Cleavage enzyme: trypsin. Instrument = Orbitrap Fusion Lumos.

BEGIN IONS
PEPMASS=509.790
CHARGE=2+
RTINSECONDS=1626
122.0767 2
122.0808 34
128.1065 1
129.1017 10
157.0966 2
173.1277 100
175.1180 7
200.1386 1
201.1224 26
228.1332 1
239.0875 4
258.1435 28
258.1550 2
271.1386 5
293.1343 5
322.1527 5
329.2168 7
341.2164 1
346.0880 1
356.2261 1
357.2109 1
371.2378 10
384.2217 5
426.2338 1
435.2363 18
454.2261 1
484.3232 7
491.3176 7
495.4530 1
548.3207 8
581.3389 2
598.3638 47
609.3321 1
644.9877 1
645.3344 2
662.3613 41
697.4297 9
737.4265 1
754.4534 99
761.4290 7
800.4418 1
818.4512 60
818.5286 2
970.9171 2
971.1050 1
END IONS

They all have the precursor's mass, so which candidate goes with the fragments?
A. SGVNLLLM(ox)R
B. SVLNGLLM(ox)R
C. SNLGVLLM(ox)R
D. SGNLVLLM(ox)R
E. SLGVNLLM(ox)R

E - SLGVNLLM(ox)R.

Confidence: secure
Fragment matches:
- internal GV-CO, 129.1017
- internal GV, 157.0966
- a2, 173.1277
- y1, 175.1180
- internal NL-CO, 200.1386
- b2, 201.1224
- internal NL, 228.1332
- b3, 258.1435
- y2-CH4SO, 258.1550
- internal GVN, 271.1386
- y2, 322.1527
- a4, 329.2168
- internal NLL, 341.2164
- b4, 357.2109
- y3-CH4SO, 371.2378
- internal LGVN, 384.2217
- y3, 435.2363
- b5-NH3, 454.2261
- y4-CH4SO, 484.3232
- y4, 548.3207
- y5-CH4SO, 598.3638
- y5-NH3, 645.3344
- y5, 662.3613
- y6-CH4SO, 697.4297
- y7-CH4SO, 754.4534
- y6, 761.4290
- y7, 818.4512